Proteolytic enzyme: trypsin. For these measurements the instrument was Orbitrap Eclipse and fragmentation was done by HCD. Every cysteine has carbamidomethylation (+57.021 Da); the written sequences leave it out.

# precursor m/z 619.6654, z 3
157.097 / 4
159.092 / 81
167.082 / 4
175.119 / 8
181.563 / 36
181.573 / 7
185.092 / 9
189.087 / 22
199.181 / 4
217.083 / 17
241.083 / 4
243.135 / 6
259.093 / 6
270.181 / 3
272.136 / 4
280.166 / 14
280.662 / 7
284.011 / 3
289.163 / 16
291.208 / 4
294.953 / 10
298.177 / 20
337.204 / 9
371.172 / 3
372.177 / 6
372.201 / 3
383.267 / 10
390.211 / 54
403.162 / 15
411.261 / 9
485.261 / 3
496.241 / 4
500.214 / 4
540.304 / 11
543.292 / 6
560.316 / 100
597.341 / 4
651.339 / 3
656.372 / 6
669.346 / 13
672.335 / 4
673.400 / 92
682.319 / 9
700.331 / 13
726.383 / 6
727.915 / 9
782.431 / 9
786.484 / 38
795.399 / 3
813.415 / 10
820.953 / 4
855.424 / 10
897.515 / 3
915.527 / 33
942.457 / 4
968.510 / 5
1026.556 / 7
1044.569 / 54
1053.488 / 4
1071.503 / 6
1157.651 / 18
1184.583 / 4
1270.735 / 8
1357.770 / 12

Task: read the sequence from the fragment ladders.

The 3+ precursor at m/z 619.6654 corresponds to a neutral mass of 1855.974 Da.

The y ions, taken from the C-terminus, build up from water plus a proton (19.018):
y1 175.119: +156.101 = R
y2 289.163: +114.044 = N
y3 390.211: +101.048 = T
y(n) 560.316: +170.105 = a gap, perhaps A + V, or G + L/I
y(n) 673.400: +113.084 = L/I
y(n) 786.484: +113.084 = L/I
y(n) 915.527: +129.043 = E
y(n) 1044.569: +129.042 = E
y(n) 1157.651: +113.082 = L/I
y(n) 1270.735: +113.084 = L/I
y(n) 1357.770: +87.035 = S
Last y ion to MH+: 499.21 = an unread stretch

b ladder, starting at 1.007 for a proton, read from the N-terminus:
b2 217.083: +216.076 = a gap, perhaps D + T, or E + S
b3 403.162: +186.079 = W
b4 500.214: +97.052 = P
b6 700.331: +200.117 = a gap, perhaps L/I + S, or T + V
b7 813.415: +113.084 = L/I
b8 942.457: +129.042 = E
b9 1071.503: +129.046 = E
b10 1184.583: +113.080 = L/I

So far the sequence reads {216.076}WPSLLEELL{170.105}TNR, with masses in place of the unread parts. I and L are not distinguished.

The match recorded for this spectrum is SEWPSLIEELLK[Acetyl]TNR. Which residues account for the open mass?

SE weighs 216.075, for the gap of 216.076.
K[Acetyl] weighs 170.106, for the gap of 170.105.
The peptide's calculated mass is 1855.968 Da.

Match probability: 0.99
Assigned peaks:
* 157.097 = internal PS-CO
* 159.092 = W immonium
* 167.082 = internal PS-H2O
* 175.119 = y1
* 185.092 = internal PS
* 189.087 = a2
* 217.083 = b2
* 241.083 = internal EE-H2O
* 243.135 = internal IE
* 259.093 = internal EE
* 272.136 = y2-NH3
* 280.166 = internal PSL-H2O
* 280.662 = y4++
* 289.163 = y2
* 298.177 = internal PSL
* 337.204 = y5++
* 371.172 = internal WPS
* 372.177 = internal IEE
* 372.201 = y3-H2O
* 390.211 = y3
* 403.162 = b3
* 411.261 = internal PSLI
* 485.261 = internal LIEE
* 500.214 = b4
* 540.304 = internal PSLIE
* 543.292 = y4-NH3
* 560.316 = y4
* 656.372 = y5-NH3
* 669.346 = internal PSLIEE
* 672.335 = a6
* 673.400 = y5
* 682.319 = b6-H2O
* 700.331 = b6
* 727.915 = y12++
* 786.484 = y6
* 795.399 = b7-H2O
* 813.415 = b7
* 820.953 = y13++
* 897.515 = y7-H2O
* 915.527 = y7
* 942.457 = b8
* 1026.556 = y8-H2O
* 1044.569 = y8
* 1053.488 = b9-H2O
* 1071.503 = b9
* 1157.651 = y9
* 1184.583 = b10
* 1270.735 = y10
* 1357.770 = y11